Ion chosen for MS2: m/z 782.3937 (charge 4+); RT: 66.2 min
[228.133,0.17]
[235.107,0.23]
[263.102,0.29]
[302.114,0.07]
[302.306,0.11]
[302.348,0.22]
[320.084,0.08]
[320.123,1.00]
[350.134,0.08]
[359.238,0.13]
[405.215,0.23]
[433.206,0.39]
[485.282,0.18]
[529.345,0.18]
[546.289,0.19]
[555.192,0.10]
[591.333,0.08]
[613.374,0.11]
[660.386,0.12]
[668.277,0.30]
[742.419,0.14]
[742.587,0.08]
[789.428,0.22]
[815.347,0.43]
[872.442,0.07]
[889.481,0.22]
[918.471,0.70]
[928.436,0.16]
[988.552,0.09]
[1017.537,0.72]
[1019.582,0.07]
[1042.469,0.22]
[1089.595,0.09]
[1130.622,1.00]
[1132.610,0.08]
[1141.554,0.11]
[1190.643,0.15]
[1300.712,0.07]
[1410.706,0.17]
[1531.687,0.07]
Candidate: HAC[+57.0215]ADIFINVLEGYLGYTTVFEKPAAAR
Confidence: good
Mods: carbamidomethylation on C3
Explained intensity: 29%
Cleavages seen: 15 of 27
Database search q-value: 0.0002
Neutral mass: 3125.546 Da
Fragment assignments:
[228.133,0.17] (?)
[235.107,0.23] (?)
[263.102,0.29] (?)
[302.114,0.07] (?)
[302.306,0.11] (?)
[302.348,0.22] (?)
[320.084,0.08] (?)
[320.123,1.00] (?)
[350.134,0.08] (internal-EGY)
[359.238,0.13] (?)
[405.215,0.23] (?)
[433.206,0.39] (?)
[485.282,0.18] (y5)
[529.345,0.18] (?)
[546.289,0.19] (?)
[555.192,0.10] (b5)
[591.333,0.08] (?)
[613.374,0.11] (y6)
[660.386,0.12] (?)
[668.277,0.30] (b6)
[742.419,0.14] (y7)
[742.587,0.08] (?)
[789.428,0.22] (?)
[815.347,0.43] (b7)
[872.442,0.07] (y16 2+)
[889.481,0.22] (y8)
[918.471,0.70] (?)
[928.436,0.16] (b8)
[988.552,0.09] (y9)
[1017.537,0.72] (?)
[1019.582,0.07] (?)
[1042.469,0.22] (b9)
[1089.595,0.09] (y10)
[1130.622,1.00] (?)
[1132.610,0.08] (?)
[1141.554,0.11] (b10)
[1190.643,0.15] (y11)
[1300.712,0.07] (?)
[1410.706,0.17] (y13)
[1531.687,0.07] (?)
Probable second peptide in the scan: DFGILVEEMGLALR (2+), giving b2 = 263.102, b3 = 320.123, y3 = 359.238, b4 = 433.206, y5 = 529.345, b5 = 546.289, y6 = 660.386, y7 = 789.428, y8 = 918.471, y9 = 1017.537, y10 = 1130.622, y12 = 1300.712

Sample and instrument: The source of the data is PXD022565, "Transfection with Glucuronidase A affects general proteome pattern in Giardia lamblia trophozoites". Species: Giardia duodenalis assemblage B. Sample conditions: strain: WBC6; material: trophozoites; genotype: wild type (untransfected); medium: modified TYI-S-33. enzyme=trypsin. Acquired on Q Exactive HF with HCD.